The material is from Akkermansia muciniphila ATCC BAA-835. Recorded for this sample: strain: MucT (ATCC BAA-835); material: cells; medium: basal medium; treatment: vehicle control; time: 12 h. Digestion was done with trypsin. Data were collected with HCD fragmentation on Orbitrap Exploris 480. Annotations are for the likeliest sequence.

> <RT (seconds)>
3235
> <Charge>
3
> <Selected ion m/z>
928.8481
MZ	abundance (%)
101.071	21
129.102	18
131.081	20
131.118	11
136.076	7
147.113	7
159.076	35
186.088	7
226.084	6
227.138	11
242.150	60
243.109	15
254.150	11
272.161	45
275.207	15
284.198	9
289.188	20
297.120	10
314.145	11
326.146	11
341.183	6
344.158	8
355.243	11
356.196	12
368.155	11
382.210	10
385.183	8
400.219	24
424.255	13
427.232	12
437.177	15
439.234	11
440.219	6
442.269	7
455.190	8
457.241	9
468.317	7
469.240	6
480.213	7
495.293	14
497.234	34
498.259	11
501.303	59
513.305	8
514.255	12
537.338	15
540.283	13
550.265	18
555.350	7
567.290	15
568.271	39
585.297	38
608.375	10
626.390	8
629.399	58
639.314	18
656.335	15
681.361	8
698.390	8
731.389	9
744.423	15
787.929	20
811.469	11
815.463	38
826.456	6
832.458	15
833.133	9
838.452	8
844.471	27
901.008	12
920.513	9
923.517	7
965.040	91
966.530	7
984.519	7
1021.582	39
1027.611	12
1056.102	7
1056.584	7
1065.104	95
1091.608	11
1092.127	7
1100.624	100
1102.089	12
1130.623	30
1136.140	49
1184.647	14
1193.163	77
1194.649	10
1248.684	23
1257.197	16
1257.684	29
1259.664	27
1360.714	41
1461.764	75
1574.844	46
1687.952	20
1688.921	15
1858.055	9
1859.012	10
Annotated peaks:
ion	m/z
y1 +K	147.113
y2 +K	275.207
y4 +PE	501.303
y5 +K	629.399
y6 +D	744.423
y7 +A	815.463
y9 +VI	1027.611
y10 +C	1130.623
y11 +E	1259.664
y12 +T	1360.714
y13 +T	1461.764
y13++	731.389
y14 +L	1574.844
y14++	787.929
y15 +L	1687.952
y15++	844.471
y16++ +L	901.008
y17 +G	1858.055
y18++ +A	965.040
y19++ +I	1021.582
y20++ +S	1065.104
y21++ +A	1100.624
y22++ +A	1136.140
y23++ +N	1193.163
y24++ +Q	1257.197
b2 +SA	159.076
b3 +L	272.161
b4 +Q	400.219
b5 +N	514.255
b6 +A	585.297
b7 +A	656.335
b11	984.519
y1-H2O	129.102
y4-H2O++	242.150
y17-H2O++	920.513
y20-H2O++	1056.102
y20-NH3++	1056.584
y21-H2O++	1091.608
y23-NH3++	1184.647
y24-NH3++	1248.684
b3-H2O	254.150
b4-H2O	382.210
b5-NH3	497.234
b6-H2O	567.290
b6-NH3	568.271
b7-NH3	639.314
b9-H2O	838.452
a2	131.081
internal NA	186.088
internal QN	243.109
internal GLL	284.198
internal QNA	314.145
internal DKP	341.183
internal NAAS	344.158
internal LQN	356.196
internal QNAA	385.183
internal ALQN	427.232
immonium Q	101.071
Likeliest peptide: SALQNAASIAGLLLTTECVIADKPEKK, 99%
Organism: Akkermansia muciniphila
Observed mass: 2783.522 Da
Order not fixed by the main ion series: S1-A2, V19-I20, P24-E25